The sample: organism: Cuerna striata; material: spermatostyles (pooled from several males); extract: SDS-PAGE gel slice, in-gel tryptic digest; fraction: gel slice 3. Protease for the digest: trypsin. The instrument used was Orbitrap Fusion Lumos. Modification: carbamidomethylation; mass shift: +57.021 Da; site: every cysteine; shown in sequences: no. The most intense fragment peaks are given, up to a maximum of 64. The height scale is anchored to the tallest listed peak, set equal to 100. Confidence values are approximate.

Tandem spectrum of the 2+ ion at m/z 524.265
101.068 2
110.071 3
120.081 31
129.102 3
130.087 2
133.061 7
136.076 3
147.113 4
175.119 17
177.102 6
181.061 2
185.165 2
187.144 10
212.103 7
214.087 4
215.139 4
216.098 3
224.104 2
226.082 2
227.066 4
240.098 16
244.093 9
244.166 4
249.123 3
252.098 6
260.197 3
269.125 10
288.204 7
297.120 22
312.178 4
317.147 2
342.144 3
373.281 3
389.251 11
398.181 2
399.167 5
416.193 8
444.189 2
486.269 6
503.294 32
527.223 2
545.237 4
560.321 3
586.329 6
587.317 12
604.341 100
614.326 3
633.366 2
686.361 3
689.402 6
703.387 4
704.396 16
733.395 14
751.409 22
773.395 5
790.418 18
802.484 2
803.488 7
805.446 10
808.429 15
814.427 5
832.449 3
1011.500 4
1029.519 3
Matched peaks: 175.12 (y1); 288.20 (y2); 389.25 (y3); 503.29 (y4); 604.34 (y5); 751.41 (y6); 808.43 (y7); 240.10 (b3); 297.12 (b4); 444.19 (b5); 545.24 (b6); 486.27 (y4-NH3); 586.33 (y5-H2O); 587.32 (y5-NH3); 733.40 (y6-H2O); 790.42 (y7-H2O); 527.22 (b6-H2O); 212.10 (a3); 269.13 (a4); 416.19 (a5); 187.14 (int(TI-CO)); 215.14 (int(TI)); 216.10 (int(TN)); 249.12 (int(FT)); 317.15 (int(TNT)); 120.08 (immonium F)
Suggested sequence: [-17.0265]-QGAGFTNTIR (very strong, 99%)
Modified residues: cyclisation to pyroglutamate on the N-terminus; Theoretical neutral mass: 1046.5145 Da; Bonds covered: 7 of 9; Order not fixed by the main ion series: Q1-A3